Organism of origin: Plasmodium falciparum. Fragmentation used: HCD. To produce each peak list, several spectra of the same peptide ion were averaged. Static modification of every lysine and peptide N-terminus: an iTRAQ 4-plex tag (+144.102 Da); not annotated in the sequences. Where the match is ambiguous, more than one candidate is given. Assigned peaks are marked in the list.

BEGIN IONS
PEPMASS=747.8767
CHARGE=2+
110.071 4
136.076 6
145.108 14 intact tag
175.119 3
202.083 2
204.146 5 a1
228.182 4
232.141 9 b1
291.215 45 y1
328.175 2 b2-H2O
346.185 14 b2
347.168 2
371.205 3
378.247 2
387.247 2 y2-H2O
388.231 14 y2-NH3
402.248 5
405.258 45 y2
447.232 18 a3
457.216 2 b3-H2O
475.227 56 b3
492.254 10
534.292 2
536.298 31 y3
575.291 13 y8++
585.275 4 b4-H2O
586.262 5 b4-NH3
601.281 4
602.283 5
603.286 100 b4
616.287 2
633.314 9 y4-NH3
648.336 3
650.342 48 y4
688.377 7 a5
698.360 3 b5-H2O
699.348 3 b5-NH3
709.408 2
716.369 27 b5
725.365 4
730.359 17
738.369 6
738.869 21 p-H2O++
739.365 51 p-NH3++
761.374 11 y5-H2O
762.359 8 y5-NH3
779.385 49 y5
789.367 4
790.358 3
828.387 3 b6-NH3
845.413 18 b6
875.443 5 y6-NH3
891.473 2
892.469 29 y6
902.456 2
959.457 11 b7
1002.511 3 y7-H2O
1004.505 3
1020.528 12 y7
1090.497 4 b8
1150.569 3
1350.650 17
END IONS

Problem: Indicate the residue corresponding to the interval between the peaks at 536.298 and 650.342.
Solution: Between the peaks lies a gap of 114.044, matching asparagine (N), for which the residue mass is 114.043.

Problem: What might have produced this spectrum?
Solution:
1. SNEQIENMNK (99%)

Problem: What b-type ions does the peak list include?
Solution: b1, b2, b3, b4, b5, b6, b7 and b8.

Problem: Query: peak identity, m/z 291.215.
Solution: The peak at m/z 291.215 comes from y1, that is, the last residue (K), charge 1+.

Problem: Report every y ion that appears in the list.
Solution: y1, y2, y3, y4, y5, y6, y7 and y8.